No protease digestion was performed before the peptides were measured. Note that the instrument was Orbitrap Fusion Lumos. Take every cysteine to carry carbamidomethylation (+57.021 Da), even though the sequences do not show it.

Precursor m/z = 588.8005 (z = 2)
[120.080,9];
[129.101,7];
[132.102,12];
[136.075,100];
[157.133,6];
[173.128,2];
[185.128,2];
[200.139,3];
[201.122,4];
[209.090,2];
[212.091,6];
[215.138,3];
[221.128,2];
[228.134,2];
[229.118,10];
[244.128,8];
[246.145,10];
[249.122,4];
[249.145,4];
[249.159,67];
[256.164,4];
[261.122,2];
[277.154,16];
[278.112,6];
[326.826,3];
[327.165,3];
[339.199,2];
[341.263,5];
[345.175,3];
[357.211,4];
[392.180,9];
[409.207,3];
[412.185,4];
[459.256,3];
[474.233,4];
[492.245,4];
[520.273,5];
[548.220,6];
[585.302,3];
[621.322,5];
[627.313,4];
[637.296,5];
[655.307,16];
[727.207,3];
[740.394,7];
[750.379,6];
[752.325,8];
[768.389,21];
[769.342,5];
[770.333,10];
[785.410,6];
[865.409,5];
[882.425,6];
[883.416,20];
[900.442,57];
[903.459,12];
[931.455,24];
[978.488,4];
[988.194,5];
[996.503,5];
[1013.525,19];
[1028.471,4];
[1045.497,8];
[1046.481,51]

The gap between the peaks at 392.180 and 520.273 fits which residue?
Peak-to-peak difference 128.093; matches lysine (K), residue mass 128.095.

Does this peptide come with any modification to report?
No modifications to list.

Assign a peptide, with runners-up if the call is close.
YLDKTFYNL, 0.99

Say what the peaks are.
120.080 imm F, 132.102 y1, 136.075 imm Y, 221.128 int TF-28, 228.134 y2-18, 229.118 y2-17, 244.128 int DK, 246.145 y2, 249.122 int TF, 249.159 a2, 277.154 b2, 278.112 int YN, 327.165 int DKT-18, 345.175 int DKT, 357.211 int LDK, 392.180 b3, 409.207 y3, 412.185 int TFY, 492.245 int DKTF, 520.273 b4, 621.322 b5, 740.394 a6, 750.379 b6-18, 768.389 b6, 785.410 y6, 882.425 y7-18, 883.416 y7-17, 900.442 y7, 903.459 a7, 931.455 b7, 996.503 y8-17, 1013.525 y8, 1028.471 b8-17, 1045.497 b8